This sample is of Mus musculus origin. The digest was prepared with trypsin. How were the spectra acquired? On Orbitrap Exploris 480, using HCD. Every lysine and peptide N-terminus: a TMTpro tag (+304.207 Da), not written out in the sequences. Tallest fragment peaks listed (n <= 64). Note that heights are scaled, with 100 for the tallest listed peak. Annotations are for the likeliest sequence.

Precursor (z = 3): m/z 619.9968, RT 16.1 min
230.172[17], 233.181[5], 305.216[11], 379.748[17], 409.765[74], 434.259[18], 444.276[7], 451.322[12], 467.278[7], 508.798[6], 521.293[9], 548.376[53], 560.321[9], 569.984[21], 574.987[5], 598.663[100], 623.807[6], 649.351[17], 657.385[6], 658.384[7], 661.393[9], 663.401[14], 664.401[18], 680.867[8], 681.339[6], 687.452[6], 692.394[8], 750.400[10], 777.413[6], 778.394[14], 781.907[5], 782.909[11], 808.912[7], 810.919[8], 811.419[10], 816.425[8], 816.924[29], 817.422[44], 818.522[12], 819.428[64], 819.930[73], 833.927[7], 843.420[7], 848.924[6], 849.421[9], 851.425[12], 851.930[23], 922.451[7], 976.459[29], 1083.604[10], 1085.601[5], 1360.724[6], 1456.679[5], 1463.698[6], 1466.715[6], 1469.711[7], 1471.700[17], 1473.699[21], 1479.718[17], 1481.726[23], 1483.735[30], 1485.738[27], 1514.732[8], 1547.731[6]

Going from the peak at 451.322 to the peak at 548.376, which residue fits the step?
They sit 97.054 apart, and that matches proline (P) (residue mass 97.053).

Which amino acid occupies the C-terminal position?
K, that is, lysine.

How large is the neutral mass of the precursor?
1856.969 Da, which is the difference m/z − 1.00728 multiplied by 3.

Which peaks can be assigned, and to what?
305.216 [tag ion], 409.765 [y4(2+)], 434.259 [b1], 451.322 [y1], 467.278 [y5(2+)], 521.293 [b2], 548.376 [y2], 598.663 [parent-CH4SO(3+)], 649.351 [b3], 687.452 [y3-NH3], 750.400 [a4], 778.394 [b4], 818.522 [y4], 976.459 [b6-CH4SO], 1360.724 [y9-CH4SO]

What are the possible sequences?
{"ESQEM[+15.9949]DNRPK": "99%"}